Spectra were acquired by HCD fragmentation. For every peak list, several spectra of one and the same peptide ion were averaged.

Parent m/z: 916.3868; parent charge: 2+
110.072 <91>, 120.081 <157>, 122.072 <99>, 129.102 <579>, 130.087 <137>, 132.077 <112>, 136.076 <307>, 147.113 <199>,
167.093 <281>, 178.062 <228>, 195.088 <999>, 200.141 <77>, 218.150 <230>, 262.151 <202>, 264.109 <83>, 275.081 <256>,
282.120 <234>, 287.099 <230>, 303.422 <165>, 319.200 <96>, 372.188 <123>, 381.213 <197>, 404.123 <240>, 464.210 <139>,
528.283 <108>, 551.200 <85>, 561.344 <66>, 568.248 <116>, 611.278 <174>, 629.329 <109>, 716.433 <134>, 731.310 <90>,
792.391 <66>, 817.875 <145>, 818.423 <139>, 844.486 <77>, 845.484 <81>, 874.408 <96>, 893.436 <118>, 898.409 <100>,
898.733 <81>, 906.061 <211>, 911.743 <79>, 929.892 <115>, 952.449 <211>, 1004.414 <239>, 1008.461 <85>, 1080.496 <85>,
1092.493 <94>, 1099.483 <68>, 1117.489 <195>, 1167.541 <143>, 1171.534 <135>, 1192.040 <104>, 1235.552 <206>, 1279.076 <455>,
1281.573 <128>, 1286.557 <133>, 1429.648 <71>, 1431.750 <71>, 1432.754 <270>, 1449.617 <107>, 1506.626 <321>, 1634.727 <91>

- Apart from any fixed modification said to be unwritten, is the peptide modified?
  Yes, list carbamidomethylation on C2.

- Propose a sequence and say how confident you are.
  NC[Carbamidomethyl]EFNSQGGNLFSDSR
Confidence in the match: 99%

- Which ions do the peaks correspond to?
  262.151 y2
464.210 y4
611.278 y5
952.449 y9
1080.496 y10
1167.541 y11
1281.573 y12
275.081 b2
404.123 b3
120.081 imm(F)

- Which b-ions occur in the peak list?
  b2 and b3.

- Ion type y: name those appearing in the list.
  y2, y4, y5, y9, y10, y11 and y12.